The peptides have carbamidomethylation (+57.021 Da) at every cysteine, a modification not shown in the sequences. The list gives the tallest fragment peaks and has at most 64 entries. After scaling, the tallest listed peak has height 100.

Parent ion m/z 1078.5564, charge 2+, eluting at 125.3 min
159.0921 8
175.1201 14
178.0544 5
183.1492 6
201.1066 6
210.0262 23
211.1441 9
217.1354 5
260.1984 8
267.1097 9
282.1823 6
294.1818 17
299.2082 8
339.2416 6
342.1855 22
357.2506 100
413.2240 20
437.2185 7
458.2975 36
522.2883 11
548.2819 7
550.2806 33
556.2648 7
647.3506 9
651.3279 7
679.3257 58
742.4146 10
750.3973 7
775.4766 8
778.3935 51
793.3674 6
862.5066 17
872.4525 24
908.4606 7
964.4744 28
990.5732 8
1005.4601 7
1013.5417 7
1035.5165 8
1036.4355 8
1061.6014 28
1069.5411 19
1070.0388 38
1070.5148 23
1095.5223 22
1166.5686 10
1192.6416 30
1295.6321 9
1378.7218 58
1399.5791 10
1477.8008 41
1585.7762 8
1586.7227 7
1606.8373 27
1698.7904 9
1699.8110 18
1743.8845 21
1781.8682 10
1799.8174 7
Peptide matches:
1. MPLAHEVWMAQSGFLTPLK | 99%
Mass error: +1.1 ppm
Share of listed intensity explained: 78%
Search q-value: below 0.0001
Peak identities: immonium W (159.0921); int. PL-CO (183.1492); a2 (201.1066); int. PL (211.1441); y2 (260.1984); int. HE (267.1097); int. PLA (282.1823); y3-H2O (339.2416); b3 (342.1855); y3 (357.2506); b4 (413.2240); int. AHEV (437.2185); y4 (458.2975); a5 (522.2883); int. PLAHE (548.2819); b5 (550.2806); int. PLAHEV (647.3506); a6 (651.3279); b6 (679.3257); a7 (750.3973); y7 (775.4766); b7 (778.3935); b14²⁺ (793.3674); y8 (862.5066); y15²⁺ (872.4525); b8 (964.4744); y9 (990.5732); y10 (1061.6014); p-H2O²⁺ (1069.5411); p-NH3²⁺ (1070.0388); b9 (1095.5223); y11 (1192.6416); y12 (1378.7218); y13 (1477.8008); y14 (1606.8373); y15 (1743.8845); b16-H2O (1781.8682)

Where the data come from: Digestion enzyme: trypsin. Acquisition instrument: Q Exactive.